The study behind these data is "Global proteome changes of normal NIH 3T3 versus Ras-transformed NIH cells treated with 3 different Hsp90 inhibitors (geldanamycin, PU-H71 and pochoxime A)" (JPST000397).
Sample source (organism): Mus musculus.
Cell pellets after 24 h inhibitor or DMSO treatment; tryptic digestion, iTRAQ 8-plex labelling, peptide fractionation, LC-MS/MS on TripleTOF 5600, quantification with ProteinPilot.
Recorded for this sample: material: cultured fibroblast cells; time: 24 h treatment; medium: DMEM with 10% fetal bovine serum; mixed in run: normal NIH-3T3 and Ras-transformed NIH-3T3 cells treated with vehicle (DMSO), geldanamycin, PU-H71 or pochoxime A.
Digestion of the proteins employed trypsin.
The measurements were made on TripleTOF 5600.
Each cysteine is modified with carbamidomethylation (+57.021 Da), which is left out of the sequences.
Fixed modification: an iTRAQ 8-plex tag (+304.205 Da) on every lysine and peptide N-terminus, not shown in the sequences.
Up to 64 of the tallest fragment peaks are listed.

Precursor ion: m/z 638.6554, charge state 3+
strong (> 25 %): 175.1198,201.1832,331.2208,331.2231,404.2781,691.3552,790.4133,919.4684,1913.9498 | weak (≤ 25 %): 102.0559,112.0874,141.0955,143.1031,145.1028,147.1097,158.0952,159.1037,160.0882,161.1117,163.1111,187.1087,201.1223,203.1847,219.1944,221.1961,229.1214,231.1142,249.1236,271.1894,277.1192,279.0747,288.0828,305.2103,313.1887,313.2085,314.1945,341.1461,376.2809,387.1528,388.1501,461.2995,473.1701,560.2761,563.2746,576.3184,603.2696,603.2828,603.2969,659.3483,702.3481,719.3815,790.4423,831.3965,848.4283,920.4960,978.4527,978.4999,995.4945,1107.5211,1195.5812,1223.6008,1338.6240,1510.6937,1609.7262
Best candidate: VGDDVEFEVSSDRR (very strong)
PTMs: only the fixed ones
Theoretical neutral mass: 1912.9433 Da
Explained intensity: 69%
Bonds covered: 10 of 13
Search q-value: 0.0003
Protein: Cold shock domain-containing protein E1 (Csde1, Q91W50)
Position in protein: 65-78
Precursor neutral mass: 1912.944 Da
Order not shown by the fragments: V9-D12
Ions assigned:
imm(E) 102.0559
imm(R-NH3) 112.0874
y(1)-NH3 158.0952
y(1) 175.1198
int VS 187.1087
int EF-CO 249.1236
int EF 277.1192
int GDD 288.0828
intact tag 305.2103
y(2)-H2O 313.2085
y(2)-NH3 314.1945
y(2) 331.2208
a(1) 376.2809
int GDDV 387.1528
b(1) 404.2781
b(2) 461.2995
b(3) 576.3184
y(5)-NH3 603.2828
y(10)-H2O++ 603.2969
b(4) 691.3552
y(6)-NH3 702.3481
y(6) 719.3815
b(5) 790.4133
y(7)-NH3 831.3965
y(7) 848.4283
b(6) 919.4684
y(8)-NH3 978.4527
y(8) 995.4945
y(9)-NH3 1107.5211
b(8) 1195.5812
y(10) 1223.6008
y(11) 1338.6240
y(13) 1510.6937
precursor 1913.9498